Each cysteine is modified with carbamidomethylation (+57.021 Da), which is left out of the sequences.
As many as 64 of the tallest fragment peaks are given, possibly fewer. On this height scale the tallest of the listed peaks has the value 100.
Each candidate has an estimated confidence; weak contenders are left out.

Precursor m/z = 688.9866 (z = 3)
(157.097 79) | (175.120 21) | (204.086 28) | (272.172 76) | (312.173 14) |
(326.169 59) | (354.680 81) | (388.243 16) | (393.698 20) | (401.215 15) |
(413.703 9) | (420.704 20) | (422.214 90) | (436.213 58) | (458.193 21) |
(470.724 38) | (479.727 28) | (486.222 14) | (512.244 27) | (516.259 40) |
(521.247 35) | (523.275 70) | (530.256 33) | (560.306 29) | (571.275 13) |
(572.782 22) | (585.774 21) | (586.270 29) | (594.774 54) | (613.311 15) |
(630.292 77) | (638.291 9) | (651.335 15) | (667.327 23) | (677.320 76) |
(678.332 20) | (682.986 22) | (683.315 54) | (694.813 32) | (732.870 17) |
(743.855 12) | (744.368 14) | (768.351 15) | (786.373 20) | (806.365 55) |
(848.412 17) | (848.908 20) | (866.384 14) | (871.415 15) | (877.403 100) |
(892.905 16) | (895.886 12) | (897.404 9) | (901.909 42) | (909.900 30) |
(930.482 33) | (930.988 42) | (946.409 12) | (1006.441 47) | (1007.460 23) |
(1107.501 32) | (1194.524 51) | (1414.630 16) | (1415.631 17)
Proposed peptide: (carb)-RVSHQGYSTEAEFEEPR
P(correct): 99%
Modifications: carbamylation on the N-terminus
Chemical formula: C87H129N27O32
Theoretical neutral mass: 2063.9297 Da
Explained intensity: 61%
Bonds covered: 13 of 16
Protein's organism: Homo sapiens
Neutral mass: 2063.938 Da
Order taken from the database: R1-H4
Annotated peaks: 175.120: y1+, 272.172: y2+, 401.215: y3+, 530.256: y4+, 677.320: y5+, 806.365: y6+, 877.403: y7+, 1006.441: y8+, 1107.501: y9+, 1194.524: y10+, 1414.630: y12+, 523.275: b4+, 651.335: b5+, 326.169: b5++, 354.680: b6++, 871.415: b7+, 436.213: b7++, 479.727: b8++, 594.774: b10++, 630.292: b11++, 694.813: b12++, 768.351: b13++, 897.404: b15++, 512.244: y4-H2O+, 470.724: b8-H2O++, 521.247: b9-H2O++, 585.774: b10-H2O++, 586.270: b10-NH3++, 682.986: parent-H2O+++, 683.315: parent-NH3+++, 1415.631: y12+ M+1

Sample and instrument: Species sampled: Homo sapiens. The sample was digested using trypsin. The peptide ions were fragmented by HCD.